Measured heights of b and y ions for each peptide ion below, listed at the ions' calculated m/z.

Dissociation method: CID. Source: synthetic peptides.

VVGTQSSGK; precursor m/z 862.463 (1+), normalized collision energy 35
291.166 3 y3
357.213 3 b4
378.198 28 y4
485.272 8 b5
506.257 16 y5
572.304 5 b6
607.305 21 y6
659.336 3 b7
664.326 100 y7
716.357 12 b8
763.394 15 y8

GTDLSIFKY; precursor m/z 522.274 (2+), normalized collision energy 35
159.076 2 b2
182.081 49 y1
274.103 7 b3
310.176 22 y2
387.187 18 b4
431.737 29 b8 2+
457.245 28 y3
474.219 18 b5
493.763 16 y8 2+
570.329 16 y4
587.304 21 b6
657.361 28 y5
734.372 32 b7
770.445 7 y6
862.467 100 b8
885.472 13 y7

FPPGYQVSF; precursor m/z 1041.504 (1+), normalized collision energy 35
399.203 2 b4
480.245 2 y4
562.266 16 b5
643.309 2 y5
690.325 29 b6
789.393 100 b7
797.383 57 y7
876.425 37 b8
894.436 50 y8